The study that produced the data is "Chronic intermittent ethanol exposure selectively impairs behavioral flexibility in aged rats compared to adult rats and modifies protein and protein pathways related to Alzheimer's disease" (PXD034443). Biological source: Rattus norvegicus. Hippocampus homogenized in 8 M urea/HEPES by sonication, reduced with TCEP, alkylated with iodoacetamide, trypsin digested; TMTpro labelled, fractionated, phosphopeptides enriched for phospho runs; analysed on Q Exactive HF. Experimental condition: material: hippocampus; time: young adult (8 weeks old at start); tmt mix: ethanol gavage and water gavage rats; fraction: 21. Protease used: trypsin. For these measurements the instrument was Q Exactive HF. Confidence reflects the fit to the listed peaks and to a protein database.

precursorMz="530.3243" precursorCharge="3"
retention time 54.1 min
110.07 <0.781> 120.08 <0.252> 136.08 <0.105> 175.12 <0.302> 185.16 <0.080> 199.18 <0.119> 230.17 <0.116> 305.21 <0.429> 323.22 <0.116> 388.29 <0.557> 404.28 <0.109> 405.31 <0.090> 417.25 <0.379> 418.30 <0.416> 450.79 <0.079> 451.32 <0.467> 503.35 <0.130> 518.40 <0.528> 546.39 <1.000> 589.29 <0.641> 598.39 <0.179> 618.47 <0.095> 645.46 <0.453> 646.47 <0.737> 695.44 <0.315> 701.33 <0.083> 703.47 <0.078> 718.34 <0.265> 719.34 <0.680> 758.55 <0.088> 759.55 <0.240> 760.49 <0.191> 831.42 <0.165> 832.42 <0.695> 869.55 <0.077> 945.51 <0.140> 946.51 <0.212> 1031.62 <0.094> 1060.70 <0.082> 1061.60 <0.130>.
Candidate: K[+304.2071]LVIIEGDLER [very likely]
Modifications: a TMTpro tag on K1
Residues the ladder does not order: K1-L2, G7-D8, L9-E10
Annotated peaks:
* 175.12 = y1
* 305.21 = intact tag
* 405.31 = a1
* 417.25 = y3
* 518.40 = a2
* 546.39 = b2
* 589.29 = y5
* 645.46 = b3
* 718.34 = y6
* 758.55 = b4
* 831.42 = y7